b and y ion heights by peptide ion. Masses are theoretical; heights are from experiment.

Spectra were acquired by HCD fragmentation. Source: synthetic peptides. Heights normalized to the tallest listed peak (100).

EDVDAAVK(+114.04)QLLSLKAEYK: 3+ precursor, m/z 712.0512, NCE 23
896.004:100.0% y(15)²⁺
802.972:68.0% y(13)²⁺
838.491:64.0% y(14)²⁺
245.077:49.0% b(2)
767.454:48.0% y(12)²⁺
310.176:45.0% y(2)
717.919:44.0% y(11)²⁺
945.538:43.0% y(16)²⁺
912.989:23.0% b(16)²⁺
344.145:19.0% b(3)
459.172:14.0% b(4)
419.737:12.0% y(7)²⁺
530.209:12.0% b(5)
596.850:11.0% y(10)²⁺
601.246:11.0% b(6)
951.551:9.0% y(8)
476.279:8.0% y(8)²⁺
638.351:7.0% y(5)
147.113:5.0% y(1)
510.256:5.0% y(4)
1003.052:5.0% y(17)²⁺
532.821:4.0% y(9)²⁺
692.359:4.0% b(12)²⁺
592.301:3.0% b(10)²⁺
994.520:3.0% b(17)²⁺
648.843:2.0% b(11)²⁺
942.453:2.0% b(8)
1064.635:2.0% y(9)
1296.679:2.0% b(11)

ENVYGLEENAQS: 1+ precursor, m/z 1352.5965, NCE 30
343.161:100.0% b(3)
244.093:92.1% b(2)
805.373:46.0% b(7)
676.330:35.5% b(6)
234.108:30.3% y(2)
563.246:27.6% b(5)
1119.495:25.0% b(10)
934.415:21.1% b(8)
506.225:17.1% b(4)

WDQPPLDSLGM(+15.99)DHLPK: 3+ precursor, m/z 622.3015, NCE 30
718.366:100.0% y(13)²⁺
244.166:44.0% y(2)
669.840:25.0% y(12)²⁺
813.392:18.0% y(7)
302.114:15.0% b(2)
1128.535:12.0% y(10)
430.172:8.0% b(3)
1013.508:8.0% y(9)
147.113:7.0% y(1)
357.250:6.0% y(3)
564.771:6.0% y(10)²⁺
407.200:5.0% y(7)²⁺
494.309:5.0% y(4)
507.258:5.0% y(9)²⁺
926.476:5.0% y(8)
1338.672:5.0% y(12)
463.742:3.0% y(8)²⁺
621.313:2.0% y(11)²⁺
756.371:2.0% y(6)
839.909:2.0% y(15)²⁺
1241.620:2.0% y(11)
609.336:1.0% y(5)
782.395:1.0% y(14)²⁺
939.421:1.0% b(8)

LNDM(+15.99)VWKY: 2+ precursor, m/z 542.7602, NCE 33
310.176:100.0% y(2)
182.081:84.0% y(1)
496.255:57.0% y(3)
971.429:54.0% y(7)
857.386:49.0% y(6)
228.134:30.0% b(2)
490.197:26.0% b(4)
343.161:21.0% b(3)
589.265:17.0% b(5)
742.359:15.0% y(5)
595.324:14.0% y(4)
775.344:6.0% b(6)

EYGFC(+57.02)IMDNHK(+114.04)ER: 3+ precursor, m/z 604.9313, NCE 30
658.795:100.0% y(9)²⁺
760.840:58.0% y(11)²⁺
522.238:52.0% y(7)²⁺
578.780:47.0% y(8)²⁺
1043.469:28.0% y(7)
912.428:20.0% y(6)
546.299:14.0% y(3)
732.330:14.0% y(10)²⁺
797.401:13.0% y(5)
456.718:12.0% y(6)²⁺
399.204:10.0% y(5)²⁺
683.358:10.0% y(4)
175.119:7.0% y(1)
304.162:7.0% y(2)
1156.553:6.0% y(8)
293.113:5.0% b(2)
342.183:4.0% y(4)²⁺
842.372:4.0% y(12)²⁺
350.135:2.0% b(3)
1316.583:2.0% y(9)

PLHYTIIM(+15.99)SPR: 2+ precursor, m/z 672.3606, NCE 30
567.292:100.0% y(9)²⁺
996.518:69.0% y(8)
833.455:61.9% y(7)
348.203:41.7% b(3)
1133.577:16.7% y(9)
732.407:15.5% y(6)
619.323:14.3% y(5)
623.834:9.5% y(10)²⁺
511.266:8.3% b(4)
272.172:6.0% y(2)
359.204:6.0% y(3)
612.314:6.0% b(5)
175.119:4.8% y(1)
506.239:4.8% y(4)
211.144:2.4% b(2)
725.398:2.4% b(6)
1246.661:2.4% y(10)

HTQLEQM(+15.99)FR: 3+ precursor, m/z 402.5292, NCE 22
480.257:100.0% b(4)
597.281:98.0% y(4)
367.172:96.0% b(3)
469.223:46.0% y(3)
322.187:34.0% y(2)
609.299:28.0% b(5)
239.114:18.0% b(2)
726.324:18.0% y(5)
175.119:11.0% y(1)
420.208:10.0% y(6)²⁺
299.144:9.0% y(4)²⁺
240.632:6.0% b(4)²⁺
737.358:5.0% b(6)
369.182:4.0% b(6)²⁺
184.090:3.0% b(3)²⁺
442.700:3.0% b(7)²⁺
235.115:2.0% y(3)²⁺

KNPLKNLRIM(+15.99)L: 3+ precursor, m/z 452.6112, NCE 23
453.282:100.0% b(4)
557.344:51.0% y(9)²⁺
614.366:34.0% y(10)²⁺
775.449:18.0% y(6)
612.866:13.0% b(10)²⁺
581.377:9.0% b(5)
661.407:9.0% y(5)
548.323:8.0% y(4)
132.102:5.0% y(1)
243.145:5.0% b(2)
388.228:4.0% y(6)²⁺
482.806:4.0% b(8)²⁺
279.137:3.0% y(2)
348.214:3.0% b(6)²⁺
392.221:3.0% y(3)
539.348:3.0% b(9)²⁺
903.544:3.0% y(7)
291.192:2.0% b(5)²⁺
340.198:2.0% b(3)
508.818:2.0% y(8)²⁺
404.756:1.0% b(7)²⁺

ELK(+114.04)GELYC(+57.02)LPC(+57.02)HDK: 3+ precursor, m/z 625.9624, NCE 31
656.282:100.0% y(5)
929.397:22.0% y(7)
769.366:21.0% y(6)
328.645:19.0% y(5)²⁺
399.199:14.0% y(3)
696.308:11.0% y(11)²⁺
485.272:10.0% b(3)
542.293:9.0% b(4)
559.229:9.0% y(4)
817.377:8.0% y(12)²⁺
546.734:7.0% y(8)²⁺
1092.460:7.0% y(8)
262.140:5.0% y(2)
465.202:5.0% y(7)²⁺
147.113:4.0% y(1)
385.187:4.0% y(6)²⁺
784.420:4.0% b(6)
243.134:3.0% b(2)
603.276:3.0% y(9)²⁺
865.387:3.0% b(13)²⁺
947.483:3.0% b(7)
671.336:2.0% b(5)
1107.514:2.0% b(8)
667.797:1.0% y(10)²⁺
1205.544:1.0% y(9)

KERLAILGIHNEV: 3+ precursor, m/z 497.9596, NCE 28
356.229:100.0% b(6)²⁺
668.336:97.3% y(6)
566.353:65.8% b(10)²⁺
781.420:60.5% y(7)
711.451:57.9% b(6)
412.771:55.3% b(7)²⁺
623.375:50.0% b(11)²⁺
687.896:47.4% b(12)²⁺
682.388:42.1% y(12)²⁺
391.214:28.9% y(7)²⁺
598.367:28.9% b(5)
299.687:23.7% b(5)²⁺
118.086:18.4% y(1)
361.172:15.8% y(3)
994.641:15.8% b(9)
611.315:13.2% y(5)
441.282:7.9% b(8)²⁺
483.274:7.9% y(9)²⁺
894.504:7.9% y(8)
334.672:5.3% y(6)²⁺

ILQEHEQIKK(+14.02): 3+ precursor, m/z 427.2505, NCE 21
527.288:100.0% y(8)²⁺
583.830:96.0% y(9)²⁺
227.175:15.0% b(2)
463.259:10.0% y(7)²⁺
398.737:4.0% y(6)²⁺
355.234:1.0% b(3)
530.366:1.0% y(4)
659.409:1.0% y(5)
796.468:1.0% y(6)

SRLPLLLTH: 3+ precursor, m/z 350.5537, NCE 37
357.224:100.0% b(3)
156.077:93.0% y(1)
244.140:59.0% b(2)
257.124:38.0% y(2)
567.361:18.0% b(5)
370.208:11.0% y(3)
483.293:5.0% y(4)
454.277:4.0% b(4)
227.642:2.0% b(4)²⁺
680.445:1.0% b(6)